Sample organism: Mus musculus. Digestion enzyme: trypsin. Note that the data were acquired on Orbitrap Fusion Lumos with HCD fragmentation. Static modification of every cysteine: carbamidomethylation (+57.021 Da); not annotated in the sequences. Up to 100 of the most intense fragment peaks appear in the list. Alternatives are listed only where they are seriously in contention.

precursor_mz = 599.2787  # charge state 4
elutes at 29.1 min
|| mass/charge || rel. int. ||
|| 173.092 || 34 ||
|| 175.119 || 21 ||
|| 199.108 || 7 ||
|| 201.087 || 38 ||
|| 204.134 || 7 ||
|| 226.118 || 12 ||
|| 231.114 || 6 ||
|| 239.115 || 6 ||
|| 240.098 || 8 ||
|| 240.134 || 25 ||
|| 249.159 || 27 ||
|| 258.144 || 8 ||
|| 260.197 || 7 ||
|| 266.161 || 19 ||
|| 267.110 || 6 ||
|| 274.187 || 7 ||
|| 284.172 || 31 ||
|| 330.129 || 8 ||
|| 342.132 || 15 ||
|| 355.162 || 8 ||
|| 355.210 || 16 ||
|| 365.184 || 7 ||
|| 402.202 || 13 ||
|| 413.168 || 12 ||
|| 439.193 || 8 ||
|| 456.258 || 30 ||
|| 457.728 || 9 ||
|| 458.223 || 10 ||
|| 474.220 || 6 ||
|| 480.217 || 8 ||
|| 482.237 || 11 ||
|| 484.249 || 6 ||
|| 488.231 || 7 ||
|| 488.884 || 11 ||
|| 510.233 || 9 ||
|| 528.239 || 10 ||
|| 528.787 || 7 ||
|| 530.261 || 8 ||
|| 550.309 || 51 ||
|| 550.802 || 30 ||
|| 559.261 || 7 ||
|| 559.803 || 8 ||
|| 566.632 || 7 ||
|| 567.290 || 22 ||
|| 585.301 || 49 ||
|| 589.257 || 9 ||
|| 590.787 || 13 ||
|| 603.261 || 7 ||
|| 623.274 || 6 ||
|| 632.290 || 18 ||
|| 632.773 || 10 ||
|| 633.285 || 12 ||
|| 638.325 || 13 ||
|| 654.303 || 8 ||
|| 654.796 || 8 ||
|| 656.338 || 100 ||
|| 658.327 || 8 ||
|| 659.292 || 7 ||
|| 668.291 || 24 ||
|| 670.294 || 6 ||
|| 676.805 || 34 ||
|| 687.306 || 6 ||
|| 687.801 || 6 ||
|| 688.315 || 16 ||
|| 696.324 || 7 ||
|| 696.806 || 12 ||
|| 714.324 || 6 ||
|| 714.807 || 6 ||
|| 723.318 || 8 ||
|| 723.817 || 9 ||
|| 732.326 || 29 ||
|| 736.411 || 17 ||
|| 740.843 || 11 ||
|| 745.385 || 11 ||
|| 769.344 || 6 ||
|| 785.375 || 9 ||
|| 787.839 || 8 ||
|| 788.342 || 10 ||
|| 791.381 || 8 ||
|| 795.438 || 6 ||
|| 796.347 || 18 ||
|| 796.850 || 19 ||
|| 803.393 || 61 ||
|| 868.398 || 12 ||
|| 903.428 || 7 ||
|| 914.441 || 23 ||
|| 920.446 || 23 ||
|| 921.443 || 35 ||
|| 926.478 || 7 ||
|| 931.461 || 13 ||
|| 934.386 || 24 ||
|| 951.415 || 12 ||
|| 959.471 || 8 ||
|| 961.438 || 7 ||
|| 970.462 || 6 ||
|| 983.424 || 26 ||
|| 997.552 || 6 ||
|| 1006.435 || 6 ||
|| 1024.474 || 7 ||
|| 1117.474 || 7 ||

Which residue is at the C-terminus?
K, that is, lysine.

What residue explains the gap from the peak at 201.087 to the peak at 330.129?
Spacing 129.042 -> glutamate (E), residue mass 129.043.

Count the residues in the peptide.
Its length is 21 residues.

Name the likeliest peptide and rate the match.
AEEKTEDMKN[+0.9840]SAQQFAETAHK - 95%

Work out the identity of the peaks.
656.34 y6, 803.39 y7, 585.30 y5, 201.09 b2, 173.09 a2, 284.17 y2, 456.26 y4, 732.33 b13++, 240.13 int EK-H2O, 934.39 b8, 668.29 b12++, 914.44 y8-NH3, 567.29 y5-H2O, 796.85 b14++ 13C, 266.16 y2-H2O, 796.35 b14++, 688.32 b6, 355.21 y3, 931.46 y8, 402.20 y7++, 638.33 y6-H2O, 632.77 b11++, 458.22 b4, 788.34 b14-NH3++ 13C, 723.82 b13-NH3++, 589.26 b10++, 457.73 y8-NH3++, 723.32 b13-H2O++, 439.19 int ETAH, 330.13 b3, 258.14 int EK, 787.84 b14-NH3++, 530.26 y9++, 659.29 b12-H2O++, 1024.47 y18-NH3++, 474.22 int KTED, 670.29 b6-H2O